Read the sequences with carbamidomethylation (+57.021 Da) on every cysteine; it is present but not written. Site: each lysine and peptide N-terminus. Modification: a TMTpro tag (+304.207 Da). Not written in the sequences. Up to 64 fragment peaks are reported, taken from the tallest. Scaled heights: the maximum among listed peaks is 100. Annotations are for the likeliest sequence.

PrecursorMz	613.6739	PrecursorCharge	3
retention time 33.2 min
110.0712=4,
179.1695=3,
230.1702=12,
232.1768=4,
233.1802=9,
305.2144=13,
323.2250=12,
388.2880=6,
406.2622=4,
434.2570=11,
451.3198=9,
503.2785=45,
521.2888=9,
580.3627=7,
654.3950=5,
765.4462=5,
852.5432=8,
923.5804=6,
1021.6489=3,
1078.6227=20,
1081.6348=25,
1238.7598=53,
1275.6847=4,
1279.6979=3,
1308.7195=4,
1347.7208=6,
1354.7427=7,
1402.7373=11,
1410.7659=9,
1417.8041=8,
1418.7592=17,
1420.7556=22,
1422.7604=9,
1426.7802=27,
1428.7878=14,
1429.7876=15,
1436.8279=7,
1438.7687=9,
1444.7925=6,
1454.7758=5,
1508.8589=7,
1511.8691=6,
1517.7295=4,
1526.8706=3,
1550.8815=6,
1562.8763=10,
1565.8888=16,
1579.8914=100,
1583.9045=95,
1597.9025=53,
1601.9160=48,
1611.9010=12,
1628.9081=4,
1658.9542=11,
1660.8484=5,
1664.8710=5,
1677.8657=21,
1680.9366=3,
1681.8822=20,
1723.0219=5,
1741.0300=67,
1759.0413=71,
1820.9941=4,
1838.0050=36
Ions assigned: [(451.3198, "y1 +K"), (580.3627, "y2 +E"), (1238.7598, "y5 +PKE"), (434.2570, "b1 +E"), (654.3950, "y6-H3PO4²⁺"), (503.2785, "b2-H3PO4"), (406.2622, "a1"), (305.2144, "tag ion")]
Peptide candidates: {"ES(+79.97)PKEEK": "50%"}
Neutral mass: 1838.000 Da

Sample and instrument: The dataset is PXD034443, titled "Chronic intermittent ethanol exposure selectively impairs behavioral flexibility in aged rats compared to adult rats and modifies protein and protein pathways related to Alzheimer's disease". The sample comes from Rattus norvegicus. Experimental condition: material: hippocampus; time: aged (70 weeks old at start); tmt mix: ethanol gavage and water gavage rats; fraction: 16. Enzymatic digestion was performed using trypsin. Mass spectrometer used: Q Exactive HF.